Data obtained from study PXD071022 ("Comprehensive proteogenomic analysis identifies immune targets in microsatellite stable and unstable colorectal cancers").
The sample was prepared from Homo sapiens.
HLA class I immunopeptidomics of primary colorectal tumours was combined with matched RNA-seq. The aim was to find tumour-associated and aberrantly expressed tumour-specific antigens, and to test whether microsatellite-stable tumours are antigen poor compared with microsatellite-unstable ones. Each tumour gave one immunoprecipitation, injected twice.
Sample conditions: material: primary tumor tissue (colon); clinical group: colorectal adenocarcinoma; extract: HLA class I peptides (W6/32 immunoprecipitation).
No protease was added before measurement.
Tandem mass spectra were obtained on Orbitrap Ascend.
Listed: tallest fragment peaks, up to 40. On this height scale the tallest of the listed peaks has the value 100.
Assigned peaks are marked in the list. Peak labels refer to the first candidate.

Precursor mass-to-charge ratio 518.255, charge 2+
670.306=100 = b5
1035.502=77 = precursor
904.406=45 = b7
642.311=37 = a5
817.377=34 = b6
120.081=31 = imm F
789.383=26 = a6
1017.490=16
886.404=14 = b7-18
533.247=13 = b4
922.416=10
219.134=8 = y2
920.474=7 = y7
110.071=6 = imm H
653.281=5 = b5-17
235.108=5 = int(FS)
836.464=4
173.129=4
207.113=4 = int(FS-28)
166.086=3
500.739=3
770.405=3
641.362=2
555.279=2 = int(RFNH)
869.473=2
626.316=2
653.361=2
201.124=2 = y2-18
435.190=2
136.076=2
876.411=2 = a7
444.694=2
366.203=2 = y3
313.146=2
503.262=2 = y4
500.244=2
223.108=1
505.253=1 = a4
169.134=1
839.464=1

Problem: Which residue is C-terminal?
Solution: Leucine or isoleucine [L/I].

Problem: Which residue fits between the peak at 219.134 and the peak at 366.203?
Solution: Taking the difference yields 147.069, in agreement with phenylalanine (F), residue mass 147.068.

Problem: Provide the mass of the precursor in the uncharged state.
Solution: With 1.00728 as the proton mass, (m/z − 1.00728) × 2 = 1034.495 Da.

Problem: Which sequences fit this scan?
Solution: DRFNHFSL
Estimated confidence: firm

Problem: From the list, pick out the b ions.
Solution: b4, b5, b6 and b7.

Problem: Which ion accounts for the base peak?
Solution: What appears at m/z 670.306 is b5, namely the first 5 residues (DRFNH), charge 1+.